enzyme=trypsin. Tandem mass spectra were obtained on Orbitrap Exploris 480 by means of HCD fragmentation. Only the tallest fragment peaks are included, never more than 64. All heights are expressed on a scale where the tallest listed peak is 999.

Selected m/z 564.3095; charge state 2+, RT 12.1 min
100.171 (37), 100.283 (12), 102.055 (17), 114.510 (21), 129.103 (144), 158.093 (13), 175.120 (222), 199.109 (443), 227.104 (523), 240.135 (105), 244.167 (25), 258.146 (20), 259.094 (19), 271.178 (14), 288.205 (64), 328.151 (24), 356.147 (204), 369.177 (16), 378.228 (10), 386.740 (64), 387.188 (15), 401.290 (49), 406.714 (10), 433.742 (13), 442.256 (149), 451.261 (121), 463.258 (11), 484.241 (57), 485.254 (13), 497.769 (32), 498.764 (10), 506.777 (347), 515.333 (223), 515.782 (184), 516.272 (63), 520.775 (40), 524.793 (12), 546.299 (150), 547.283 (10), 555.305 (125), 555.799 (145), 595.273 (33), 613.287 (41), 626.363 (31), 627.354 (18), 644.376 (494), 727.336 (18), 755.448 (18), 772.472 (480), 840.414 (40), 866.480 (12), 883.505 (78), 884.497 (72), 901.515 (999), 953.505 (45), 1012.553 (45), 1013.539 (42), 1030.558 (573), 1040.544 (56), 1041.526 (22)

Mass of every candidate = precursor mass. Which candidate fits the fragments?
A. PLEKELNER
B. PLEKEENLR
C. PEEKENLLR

Best fit: C

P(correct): 0.99
Matched peaks:
102.055	imm E
158.093	y1-NH3
175.120	y1
199.109	a2
227.104	b2
240.135	internal-EK-H2O
258.146	internal-EK
259.094	internal-EE
271.178	y2-NH3
288.205	y2
328.151	a3
356.147	b3
369.177	internal-EEK-H2O
378.228	y6-NH3++
386.740	y6++
387.188	internal-EEK
401.290	y3
442.256	y7-H2O++
451.261	y7++
484.241	b4
506.777	y8-H2O++
515.333	y4
515.782	y8++
555.305	parent-H2O++
555.799	parent-NH3++
595.273	b5-H2O
613.287	b5
626.363	y5-H2O
627.354	y5-NH3
644.376	y5
727.336	b6
755.448	y6-NH3
772.472	y6
840.414	b7
883.505	y7-H2O
901.515	y7
953.505	b8
1012.553	y8-H2O
1013.539	y8-NH3
1030.558	y8